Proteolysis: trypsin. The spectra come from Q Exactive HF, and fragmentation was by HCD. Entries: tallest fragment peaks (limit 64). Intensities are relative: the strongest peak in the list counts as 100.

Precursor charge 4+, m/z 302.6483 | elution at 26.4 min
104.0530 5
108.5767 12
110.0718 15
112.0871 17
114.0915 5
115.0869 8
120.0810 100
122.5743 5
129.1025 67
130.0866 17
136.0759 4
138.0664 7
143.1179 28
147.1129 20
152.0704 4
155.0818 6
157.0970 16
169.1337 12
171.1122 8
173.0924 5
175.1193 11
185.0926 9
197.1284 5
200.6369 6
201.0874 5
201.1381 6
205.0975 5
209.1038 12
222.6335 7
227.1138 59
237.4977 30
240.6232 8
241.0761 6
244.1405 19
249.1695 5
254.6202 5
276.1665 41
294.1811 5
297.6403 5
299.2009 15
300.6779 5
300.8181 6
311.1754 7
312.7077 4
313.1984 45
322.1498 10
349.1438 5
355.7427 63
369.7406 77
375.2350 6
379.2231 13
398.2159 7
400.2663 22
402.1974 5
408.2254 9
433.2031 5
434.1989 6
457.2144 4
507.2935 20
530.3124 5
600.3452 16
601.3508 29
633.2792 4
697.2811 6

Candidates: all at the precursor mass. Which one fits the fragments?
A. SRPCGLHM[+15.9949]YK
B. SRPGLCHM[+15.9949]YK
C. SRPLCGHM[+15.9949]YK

SRPGLCHM[+15.9949]YK, choice B. Ion matches (b and y): 7 for A, 10 for B and 7 for C.

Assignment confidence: 0.99
Ion assignments: 129.1025 y1-H2O | 227.1138 b2-NH3 | 313.1984 a3 | 147.1129 y1 | 244.1405 b2 | 112.0871 imm. R-NH3 | 130.0866 y1-NH3 | 110.0718 imm. H | 322.1498 y8 3+ | 398.2159 b4 | 434.1989 y7 2+ | 697.2811 y5 | 297.6403 y4 2+ | 402.1974 y7-CH4SO 2+ | 104.0530 imm. M | 349.1438 y5 2+ | 122.5743 b2 2+ | 136.0759 imm. Y | 633.2792 y5-CH4SO | 457.2144 y3